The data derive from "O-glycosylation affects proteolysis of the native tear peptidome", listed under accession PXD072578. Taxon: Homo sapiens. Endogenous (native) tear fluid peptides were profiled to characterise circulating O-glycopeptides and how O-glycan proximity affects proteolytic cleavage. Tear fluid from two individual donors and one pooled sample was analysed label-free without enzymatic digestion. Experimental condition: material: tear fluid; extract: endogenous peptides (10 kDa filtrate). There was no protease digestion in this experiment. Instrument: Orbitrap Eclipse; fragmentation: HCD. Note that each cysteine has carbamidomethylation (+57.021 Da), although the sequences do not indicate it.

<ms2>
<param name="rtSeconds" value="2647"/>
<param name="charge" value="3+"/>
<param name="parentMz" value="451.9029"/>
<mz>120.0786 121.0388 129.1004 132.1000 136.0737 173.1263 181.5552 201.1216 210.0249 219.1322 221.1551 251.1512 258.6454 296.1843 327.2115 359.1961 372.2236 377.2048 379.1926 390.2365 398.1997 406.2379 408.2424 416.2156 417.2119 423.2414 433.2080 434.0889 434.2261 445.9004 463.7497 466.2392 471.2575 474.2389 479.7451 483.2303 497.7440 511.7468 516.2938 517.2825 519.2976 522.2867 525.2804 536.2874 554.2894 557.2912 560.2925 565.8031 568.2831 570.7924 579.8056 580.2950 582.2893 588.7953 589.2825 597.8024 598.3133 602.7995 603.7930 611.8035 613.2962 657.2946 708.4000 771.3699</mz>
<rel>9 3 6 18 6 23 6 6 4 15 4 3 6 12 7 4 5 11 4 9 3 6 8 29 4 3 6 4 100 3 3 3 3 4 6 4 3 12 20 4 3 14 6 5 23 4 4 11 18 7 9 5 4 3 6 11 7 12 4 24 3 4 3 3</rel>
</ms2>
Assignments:
132.1000 → y1 +L
219.1322 → y2 +S
708.4000 → y6
327.2115 → b3 +RLG
483.2303 → b8++
511.7468 → b9++ +G
568.2831 → b10++ +I
611.8035 → b11++ +S
201.1216 → y2-H2O
602.7995 → b11-H2O++
445.9004 → parent-H2O+++
136.0737 → Y immonium
Leading candidate: RLGM(ox)DGYRGISL
How sure: 99%
Runners-up: nothing close
Mods: oxidation on M4 | Formula: C57H96N18O18S | Monoisotopic mass: 1352.6871 Da | Error: -0.1 ppm | Share of listed intensity explained: 22% | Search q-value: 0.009 | Order not fixed by the main ion series: R1-G3, M4-G6, Y7-R8